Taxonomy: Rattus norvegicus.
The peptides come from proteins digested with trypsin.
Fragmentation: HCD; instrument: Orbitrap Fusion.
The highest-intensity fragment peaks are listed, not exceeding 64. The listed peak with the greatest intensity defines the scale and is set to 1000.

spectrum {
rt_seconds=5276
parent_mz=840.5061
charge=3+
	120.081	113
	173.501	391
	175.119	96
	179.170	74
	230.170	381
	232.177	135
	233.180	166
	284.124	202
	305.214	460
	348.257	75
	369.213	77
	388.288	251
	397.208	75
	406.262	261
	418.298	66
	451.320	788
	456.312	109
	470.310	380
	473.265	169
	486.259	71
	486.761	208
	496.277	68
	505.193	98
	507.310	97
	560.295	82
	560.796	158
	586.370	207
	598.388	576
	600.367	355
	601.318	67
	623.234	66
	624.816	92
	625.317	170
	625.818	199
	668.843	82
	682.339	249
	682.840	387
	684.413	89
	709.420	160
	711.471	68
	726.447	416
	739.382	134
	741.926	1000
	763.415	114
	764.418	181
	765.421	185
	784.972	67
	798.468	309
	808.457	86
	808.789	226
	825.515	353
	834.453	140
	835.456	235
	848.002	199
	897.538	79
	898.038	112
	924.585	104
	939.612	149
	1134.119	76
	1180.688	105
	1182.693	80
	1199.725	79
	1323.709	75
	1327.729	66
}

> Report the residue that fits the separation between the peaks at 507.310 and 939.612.
Here the gap is 432.302, a match for lysine (K) with a TMTpro tag with its residue mass of 432.302.

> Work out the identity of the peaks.
451.320 is y1 | 598.388 is y2 | 726.447 is y3 | 825.515 is y4 | 924.585 is y5 | 406.262 is b1 | 507.310 is b2 | 939.612 is b3 | 470.310 is b3++ | 1199.725 is b5 | 600.367 is b5++ | 684.413 is b7++ | 741.926 is b8++ | 798.468 is b9++ | 848.002 is b10++ | 897.538 is b11++ | 709.420 is y3-NH3 | 1182.693 is b5-NH3 | 284.124 is int. PAD | 397.208 is int. PADI | 496.277 is int. PADIV | 120.081 is immonium F | 305.214 is cleaved tag | 898.038 is b11++ M+1

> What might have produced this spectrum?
{"(+304.21)-TTK(+304.21)PYPADIVVQFK(+304.21)": 0.99}

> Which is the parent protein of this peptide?
Contactin-1 (Cntn1, Q63198), residues 236 to 249.

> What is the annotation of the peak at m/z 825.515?
m/z 825.515 represents y4, namely the last 4 residues (VQFK), charge 1+.

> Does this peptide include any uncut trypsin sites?
No.